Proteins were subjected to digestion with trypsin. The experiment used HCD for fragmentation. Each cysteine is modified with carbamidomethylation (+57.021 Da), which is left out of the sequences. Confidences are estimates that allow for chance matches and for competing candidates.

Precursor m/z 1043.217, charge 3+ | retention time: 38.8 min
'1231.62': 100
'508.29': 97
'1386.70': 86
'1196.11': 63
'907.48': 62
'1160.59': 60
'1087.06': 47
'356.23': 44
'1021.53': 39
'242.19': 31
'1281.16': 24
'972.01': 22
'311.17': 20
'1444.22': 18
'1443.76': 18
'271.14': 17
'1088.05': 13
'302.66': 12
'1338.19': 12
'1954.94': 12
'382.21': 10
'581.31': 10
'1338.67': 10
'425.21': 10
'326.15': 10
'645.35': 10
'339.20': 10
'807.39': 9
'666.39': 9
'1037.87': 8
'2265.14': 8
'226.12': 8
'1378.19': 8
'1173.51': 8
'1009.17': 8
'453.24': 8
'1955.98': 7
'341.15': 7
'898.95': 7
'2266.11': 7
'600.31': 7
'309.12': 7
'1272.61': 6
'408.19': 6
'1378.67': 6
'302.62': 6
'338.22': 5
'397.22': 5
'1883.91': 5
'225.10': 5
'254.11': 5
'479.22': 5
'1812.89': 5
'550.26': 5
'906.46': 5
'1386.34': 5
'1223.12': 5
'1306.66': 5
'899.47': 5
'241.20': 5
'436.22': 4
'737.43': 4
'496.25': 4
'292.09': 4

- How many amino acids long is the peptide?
  Peptide length = 29 residues.

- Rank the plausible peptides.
  LKNPNVAAFMVEPIQGEAGVRVPSDGYLR (very strong)

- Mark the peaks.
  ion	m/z
y4	508.29
y7	807.39
y8	906.46
y12^2	645.35
y17^2	907.48
y18^2	972.01
y19^2	1021.53
y20^2	1087.06
y21^2	1160.59
y22^2	1196.11
y23^2	1231.62
y24^2	1281.16
y25^2	1338.19
y26^2	1386.70
b2	242.19
b3	356.23
b6	666.39
b7	737.43
y23-17^2	1223.12
y26-17^2	1378.19
b3-18	338.22
b3-17	339.20
internal PNV	311.17
internal NPN	326.15
internal PNVA	382.21
internal NPNV	425.21
internal PNVAA	453.24

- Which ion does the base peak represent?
  The peak at m/z 1231.62 is assigned to y23^2, which represents the last 23 residues (AAFMVEPIQGEAGVRVPSDGYLR), charge 2+.

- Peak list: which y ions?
  y4, y7, y8, y12, y17, y18, y19, y20, y21, y22, y23, y24, y25 and y26.

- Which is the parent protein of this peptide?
  Ornithine aminotransferase (EmuJ_001032200, U6I0U1), residues 191 to 219.